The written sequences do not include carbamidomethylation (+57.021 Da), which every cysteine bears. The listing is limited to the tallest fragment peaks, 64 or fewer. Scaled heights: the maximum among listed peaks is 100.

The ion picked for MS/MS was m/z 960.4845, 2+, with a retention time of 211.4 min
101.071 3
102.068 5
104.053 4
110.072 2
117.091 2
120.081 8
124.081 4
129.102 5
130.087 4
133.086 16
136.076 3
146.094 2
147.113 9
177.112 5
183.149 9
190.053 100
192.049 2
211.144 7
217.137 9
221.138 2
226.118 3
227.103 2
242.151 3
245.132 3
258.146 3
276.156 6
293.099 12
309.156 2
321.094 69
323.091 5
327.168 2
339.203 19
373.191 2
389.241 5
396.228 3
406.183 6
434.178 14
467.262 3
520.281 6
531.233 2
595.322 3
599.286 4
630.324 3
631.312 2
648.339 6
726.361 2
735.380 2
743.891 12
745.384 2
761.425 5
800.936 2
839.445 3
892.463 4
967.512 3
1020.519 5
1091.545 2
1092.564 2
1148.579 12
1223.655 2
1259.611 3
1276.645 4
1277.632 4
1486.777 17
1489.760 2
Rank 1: [+42.0106]-M[+15.9949]MLPLQGAQMLQMLEK (0.80) or [+42.0106]-MM[+15.9949]LPLQGAQMLQMLEK (0.10)
The fragments leave the site open.
Source protein: Glycine N-acyltransferase (GLYAT, Q6IB77)
Labelled peaks, assuming the first:
190.05 → b1
321.09 → b2
339.20 → PLQ internal
1486.78 → y13
434.18 → b3
743.89 → y13 2+
1148.58 → y10
293.10 → a2
147.11 → y1
183.15 → LP-CO internal
217.14 → ML-CO internal
211.14 → LP internal
406.18 → a3
520.28 → y4
276.16 → y2
648.34 → y5
129.10 → y1-H2O
389.24 → y3
1020.52 → y8
761.43 → y6
104.05 → M immonium
130.09 → y1-NH3
1276.65 → y11
892.46 → y7
258.15 → y2-H2O
1259.61 → y11-NH3
245.13 → ML internal
630.32 → y5-H2O
595.32 → PLQGAQ internal
101.07 → Q immonium
467.26 → PLQGA internal
242.15 → LQ internal
531.23 → b4
735.38 → y13-NH3 2+
373.19 → QML internal
631.31 → y5-NH3

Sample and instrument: The sample analysed here came from Homo sapiens. For digestion, trypsin was used. Fragmented by HCD.